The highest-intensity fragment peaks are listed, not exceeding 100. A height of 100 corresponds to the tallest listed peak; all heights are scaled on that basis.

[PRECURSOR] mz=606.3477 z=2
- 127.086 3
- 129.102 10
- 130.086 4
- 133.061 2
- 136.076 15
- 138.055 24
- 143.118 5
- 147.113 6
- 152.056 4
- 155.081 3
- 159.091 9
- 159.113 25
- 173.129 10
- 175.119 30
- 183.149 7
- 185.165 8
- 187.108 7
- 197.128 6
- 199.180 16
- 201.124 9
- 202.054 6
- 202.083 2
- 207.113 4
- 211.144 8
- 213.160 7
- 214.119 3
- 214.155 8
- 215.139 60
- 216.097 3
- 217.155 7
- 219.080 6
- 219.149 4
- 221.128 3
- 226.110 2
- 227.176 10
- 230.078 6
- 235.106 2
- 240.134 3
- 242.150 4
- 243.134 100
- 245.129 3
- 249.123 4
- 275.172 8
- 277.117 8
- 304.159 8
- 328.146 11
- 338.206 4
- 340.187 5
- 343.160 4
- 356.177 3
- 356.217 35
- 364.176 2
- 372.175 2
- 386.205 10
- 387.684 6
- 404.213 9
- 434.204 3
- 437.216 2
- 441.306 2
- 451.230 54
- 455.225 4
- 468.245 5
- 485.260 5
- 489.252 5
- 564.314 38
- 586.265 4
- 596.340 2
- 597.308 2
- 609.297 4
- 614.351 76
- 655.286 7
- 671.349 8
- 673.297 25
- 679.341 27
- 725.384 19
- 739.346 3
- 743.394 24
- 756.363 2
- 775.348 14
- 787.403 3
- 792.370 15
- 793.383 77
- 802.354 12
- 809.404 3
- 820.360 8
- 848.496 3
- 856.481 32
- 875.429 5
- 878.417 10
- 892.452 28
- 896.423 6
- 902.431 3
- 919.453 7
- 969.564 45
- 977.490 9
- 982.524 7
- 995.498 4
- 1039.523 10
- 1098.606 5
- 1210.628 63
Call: LELLEPIEQK (confidence 99%)
PTMs: none
Chemical formula: C55H94N12O18
Calculated monoisotopic mass: 1210.6809 Da
Error: -0.0 ppm
Explained intensity: 37%
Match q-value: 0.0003
Source protein: Rab GDP dissociation inhibitor beta (Gdi2, Q61598)
Precursor neutral mass: 1210.681 Da
Marked peaks: 129.102: y1-18, 130.086: y1-17, 147.113: y1, 215.139: a2, 243.134: b2, 275.172: y2, 338.206: b3-18, 340.187: int(LEP), 356.217: b3, 386.205: y3-18, 404.213: y3, 468.245: int(PIEQ), 485.260: int(ELLE), 596.340: y5-18, 614.351: y5, 725.384: y6-18, 743.394: y6, 856.481: y7, 969.564: y8, 1098.606: y9

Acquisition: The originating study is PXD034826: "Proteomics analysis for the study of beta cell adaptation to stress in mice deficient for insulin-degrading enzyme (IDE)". The material is from Mus musculus. Experimental condition: strain: NOD; material: pancreatic islets. Proteolysis: trypsin. Instrument | timsTOF. These are deconvoluted peaks, so an ion of higher charge, the precursor included, can appear at its 1+ m/z.